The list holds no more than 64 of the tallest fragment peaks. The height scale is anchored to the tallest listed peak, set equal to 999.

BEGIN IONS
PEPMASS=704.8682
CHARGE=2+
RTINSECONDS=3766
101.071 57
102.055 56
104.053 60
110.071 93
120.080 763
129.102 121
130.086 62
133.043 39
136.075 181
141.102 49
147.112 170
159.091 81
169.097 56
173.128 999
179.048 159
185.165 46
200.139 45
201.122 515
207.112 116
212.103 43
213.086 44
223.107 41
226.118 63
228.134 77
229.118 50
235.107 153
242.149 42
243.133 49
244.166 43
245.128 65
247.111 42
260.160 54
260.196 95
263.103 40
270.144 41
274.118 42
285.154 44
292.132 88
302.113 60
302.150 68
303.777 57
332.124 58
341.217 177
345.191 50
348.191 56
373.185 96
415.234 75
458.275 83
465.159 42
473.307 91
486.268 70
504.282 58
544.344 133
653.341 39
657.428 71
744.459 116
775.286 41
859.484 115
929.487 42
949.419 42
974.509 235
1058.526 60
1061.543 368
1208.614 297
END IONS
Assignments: 147.112 -> y1, 260.196 -> y2, 473.307 -> y4, 544.344 -> y5, 657.428 -> y6, 744.459 -> y7, 859.484 -> y8, 974.509 -> y9, 1061.543 -> y10, 1208.614 -> y11, 201.122 -> b2, 348.191 -> b3, 129.102 -> y1-H2O, 130.086 -> y1-NH3, 173.128 -> a2, 207.112 -> int FS-CO, 235.107 -> int FS, 285.154 -> int ANV, 465.159 -> int FSDD, 120.080 -> F immonium
Ranked matches:
* SIFSDDSLANVIK: very high
Mods: none; Molecular formula: C62H101N15O22; Intensity explained: 62%; Backbone bonds with an ion: 10 of 12; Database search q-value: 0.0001; From protein: Valine--tRNA ligase (LOC116300703, A0A6P8IFF6); Peptide ends: one end was not made by the enzyme

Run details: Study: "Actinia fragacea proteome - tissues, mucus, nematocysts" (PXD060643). The sample comes from Actinia fragacea. Recorded for this sample: extract: SDT buffer protein extract, trypsin digest. For digestion, trypsin was used. Peptides were fragmented with HCD and the spectra were recorded on Q Exactive HF.